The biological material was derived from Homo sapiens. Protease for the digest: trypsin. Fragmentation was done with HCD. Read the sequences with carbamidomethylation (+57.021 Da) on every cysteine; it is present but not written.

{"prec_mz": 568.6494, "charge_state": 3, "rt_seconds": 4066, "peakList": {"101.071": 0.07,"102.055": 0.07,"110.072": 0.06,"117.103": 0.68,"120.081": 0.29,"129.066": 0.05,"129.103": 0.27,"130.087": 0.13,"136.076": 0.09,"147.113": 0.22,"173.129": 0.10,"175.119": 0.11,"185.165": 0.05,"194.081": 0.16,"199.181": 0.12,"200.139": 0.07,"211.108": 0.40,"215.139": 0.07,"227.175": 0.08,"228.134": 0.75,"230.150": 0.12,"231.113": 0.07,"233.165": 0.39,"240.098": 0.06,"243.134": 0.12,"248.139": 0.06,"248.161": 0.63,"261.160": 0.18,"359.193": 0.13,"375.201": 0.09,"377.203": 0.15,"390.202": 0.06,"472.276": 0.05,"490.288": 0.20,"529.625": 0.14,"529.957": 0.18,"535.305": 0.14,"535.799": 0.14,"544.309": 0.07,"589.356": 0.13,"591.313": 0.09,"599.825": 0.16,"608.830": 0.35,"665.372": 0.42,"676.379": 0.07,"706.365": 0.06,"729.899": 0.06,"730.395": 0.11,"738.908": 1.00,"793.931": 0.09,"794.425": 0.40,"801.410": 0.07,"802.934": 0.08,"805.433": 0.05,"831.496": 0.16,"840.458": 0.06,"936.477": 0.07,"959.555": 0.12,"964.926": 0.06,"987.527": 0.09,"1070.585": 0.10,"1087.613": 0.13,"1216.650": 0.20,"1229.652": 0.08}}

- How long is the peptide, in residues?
  It has 14 residues.

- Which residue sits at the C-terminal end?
  Lysine, symbol K.

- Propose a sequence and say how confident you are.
  #1 VQFLEQQNKVLETK (prob. 99%)

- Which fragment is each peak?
  738.908 -> y12²⁺, 228.134 -> b2, 248.161 -> y2, 665.372 -> y11²⁺, 211.108 -> b2-NH3, 794.425 -> y13-NH3²⁺, 233.165 -> int(FL-CO), 608.830 -> y10²⁺, 120.081 -> Imm-F, 129.103 -> y1-H2O, 147.113 -> y1, 1216.650 -> y10, 490.288 -> y4, 261.160 -> int(FL), 599.825 -> y10-H2O²⁺, 831.496 -> y7, 377.203 -> y3, 535.799 -> y9-NH3²⁺, 535.305 -> y9-H2O²⁺, 359.193 -> y3-H2O, 130.087 -> y1-NH3, 589.356 -> y5, 1087.613 -> y9, 959.555 -> y8, 230.150 -> y2-H2O, 243.134 -> int(LE), 730.395 -> y12-NH3²⁺, 1070.585 -> y9-NH3, 375.201 -> b3, 793.931 -> y13-H2O²⁺, 802.934 -> y13²⁺, 200.139 -> a2, 544.309 -> y9²⁺, 102.055 -> Imm-E, 101.071 -> Imm-Q, 215.139 -> int(LE-CO), 729.899 -> y12-H2O²⁺, 390.202 -> int(FLE), 472.276 -> y4-H2O

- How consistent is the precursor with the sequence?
  Calc. m/z 568.6491, error +0.6 ppm.

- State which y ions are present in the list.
  y1, y2, y3, y4, y5, y7, y8, y9, y10, y11, y12 and y13.

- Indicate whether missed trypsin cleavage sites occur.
  1; cleavage was missed after K9.